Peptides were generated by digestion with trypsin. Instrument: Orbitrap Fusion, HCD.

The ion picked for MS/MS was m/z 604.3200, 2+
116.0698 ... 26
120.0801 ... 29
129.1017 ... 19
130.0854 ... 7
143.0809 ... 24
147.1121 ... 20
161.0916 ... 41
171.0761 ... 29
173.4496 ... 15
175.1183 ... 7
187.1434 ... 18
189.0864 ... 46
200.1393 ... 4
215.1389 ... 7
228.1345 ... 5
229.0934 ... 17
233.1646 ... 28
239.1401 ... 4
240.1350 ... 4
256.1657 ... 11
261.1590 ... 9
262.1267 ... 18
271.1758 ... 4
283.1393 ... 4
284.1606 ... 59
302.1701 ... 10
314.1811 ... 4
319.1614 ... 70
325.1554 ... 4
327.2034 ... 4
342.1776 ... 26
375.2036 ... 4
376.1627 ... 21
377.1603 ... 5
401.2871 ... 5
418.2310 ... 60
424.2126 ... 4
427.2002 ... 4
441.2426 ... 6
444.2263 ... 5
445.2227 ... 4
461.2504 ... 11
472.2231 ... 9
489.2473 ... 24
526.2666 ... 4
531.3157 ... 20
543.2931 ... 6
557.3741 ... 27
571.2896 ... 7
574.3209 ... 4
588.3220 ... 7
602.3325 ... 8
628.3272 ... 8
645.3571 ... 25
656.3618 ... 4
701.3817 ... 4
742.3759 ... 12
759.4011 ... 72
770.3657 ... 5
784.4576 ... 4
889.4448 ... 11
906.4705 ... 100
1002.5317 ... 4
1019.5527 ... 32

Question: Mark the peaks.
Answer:
147.1121,y1 +K
319.1614,y3 +GD
418.2310,y4 +V
531.3157,y5 +L
645.3571,y6 +N
759.4011,y7 +N
906.4705,y8 +F
1019.5527,y9 +L
189.0864,b2 +ST
302.1701,b3 +L
129.1017,y1-H2O
130.0854,y1-NH3
628.3272,y6-NH3
314.1811,y6-H2O^2
742.3759,y7-NH3
889.4448,y8-NH3
445.2227,y8-NH3^2
1002.5317,y9-NH3
171.0761,b2-H2O
284.1606,b3-H2O
161.0916,a2
187.1434,internal-TL-CO
200.1393,internal-NL-CO
215.1389,internal-TL
228.1345,internal-NL
229.0934,internal-NN
233.1646,internal-LF-CO
261.1590,internal-LF
327.2034,internal-NLV
342.1776,internal-NNL
375.2036,internal-LFN
376.1627,internal-FNN
441.2426,internal-NNLV
489.2473,internal-LFNN
120.0801,imm(F)

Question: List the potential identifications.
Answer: STLFNNLVGDK (99%)

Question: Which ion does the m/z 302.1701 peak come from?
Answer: The ion observed at m/z 302.1701 is b3. It represents the first 3 residues (STL), charge 1+.

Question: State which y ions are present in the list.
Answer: y1, y3, y4, y5, y6, y7, y8 and y9.

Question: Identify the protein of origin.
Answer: GTPase Der (der, Q8RGV7), residues 16 to 26.

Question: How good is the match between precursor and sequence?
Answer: Calculation gives m/z 604.3195, hence an error of +0.8 ppm.